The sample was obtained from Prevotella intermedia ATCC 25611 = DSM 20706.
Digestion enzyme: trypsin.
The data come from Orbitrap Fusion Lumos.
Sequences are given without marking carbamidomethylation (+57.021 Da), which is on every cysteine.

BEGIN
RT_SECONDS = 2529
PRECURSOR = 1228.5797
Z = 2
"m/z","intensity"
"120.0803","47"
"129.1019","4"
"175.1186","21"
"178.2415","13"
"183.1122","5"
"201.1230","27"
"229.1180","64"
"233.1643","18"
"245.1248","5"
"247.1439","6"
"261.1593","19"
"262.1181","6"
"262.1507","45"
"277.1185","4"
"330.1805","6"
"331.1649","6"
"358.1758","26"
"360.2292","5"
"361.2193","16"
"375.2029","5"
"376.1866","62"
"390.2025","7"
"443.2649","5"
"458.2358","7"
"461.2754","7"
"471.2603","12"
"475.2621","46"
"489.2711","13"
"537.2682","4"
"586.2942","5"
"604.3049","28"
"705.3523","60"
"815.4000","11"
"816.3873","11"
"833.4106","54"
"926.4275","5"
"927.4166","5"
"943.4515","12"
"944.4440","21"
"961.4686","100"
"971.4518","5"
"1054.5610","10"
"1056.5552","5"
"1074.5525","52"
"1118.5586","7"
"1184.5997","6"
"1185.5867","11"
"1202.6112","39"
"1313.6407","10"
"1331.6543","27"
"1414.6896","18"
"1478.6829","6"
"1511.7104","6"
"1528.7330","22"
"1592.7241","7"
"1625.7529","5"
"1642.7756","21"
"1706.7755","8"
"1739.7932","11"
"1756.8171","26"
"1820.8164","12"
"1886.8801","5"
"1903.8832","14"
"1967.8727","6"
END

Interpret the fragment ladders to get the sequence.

The neutral mass calculated from the precursor m/z 1228.5797 and charge 2+ is 2455.145 Da.

Here is the y series, read from the C-terminus and starting from water plus a proton (19.018):
y1 175.1186: +156.1008 = R
y2 262.1507: +87.0321 = S
y3 361.2193: +99.0686 = V
y4 475.2621: +114.0428 = N
y5 604.3049: +129.0428 = E
y6 705.3523: +101.0474 = T
y7 833.4106: +128.0583 = Q
y8 961.4686: +128.0580 = Q
y9 1074.5525: +113.0839 = L/I
y10 1202.6112: +128.0587 = Q
y11 1331.6543: +129.0431 = E
y12 1478.6829: +147.0286 = M(+15.99)
y13 1592.7241: +114.0412 = N
y14 1706.7755: +114.0514 = N
y15 1820.8164: +114.0409 = N
y16 1967.8727: +147.0563 = F
Final y -> MH+: 488.28 = an unresolved gap

b series, read from the N-terminus, starting from a proton (1.007):
b2 229.1180: +228.1107 = maybe D + L/I, or E + V, or M + P; order not shown
b3 376.1866: +147.0686 = F
b4 489.2711: +113.0845 = L/I

Combined: {228.1107}FLFNNNM[+15.9949]EQLQQTENVSR. These steps give only the mass of each gap. L = Leu or Ile.

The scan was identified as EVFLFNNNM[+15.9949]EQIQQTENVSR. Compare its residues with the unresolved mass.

228.1107 Da is EV, whose residues add up to 228.111.
Its calculated mass is 2455.144 Da, and the precursor gives 2455.145.

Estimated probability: 99%
Matched peaks: immonium F (120.0803); y1 (175.1186); a2 (201.1230); b2 (229.1180); internal FL-28 (233.1643); y2-17 (245.1248); internal VF (247.1439); internal FL (261.1593); internal FN (262.1181); y2 (262.1507); b3-18 (358.1758); internal VFL (360.2292); y3 (361.2193); internal LFN (375.2029); b3 (376.1866); y4-17 (458.2358); a4 (461.2754); b4-18 (471.2603); y4 (475.2621); b4 (489.2711); y5-18 (586.2942); y5 (604.3049); y6 (705.3523); y7-18 (815.4000); y7-17 (816.3873); y7 (833.4106); y8-18 (943.4515); y8-17 (944.4440); y8 (961.4686); y9 (1074.5525); y10-18 (1184.5997); y10-17 (1185.5867); y10 (1202.6112); y11-18 (1313.6407); y11 (1331.6543); y12-64 (1414.6896); y12 (1478.6829); y13-64 (1528.7330); y13 (1592.7241); y14-64 (1642.7756); y14 (1706.7755); y15-64 (1756.8171); y15 (1820.8164); y16-64 (1903.8832); y16 (1967.8727)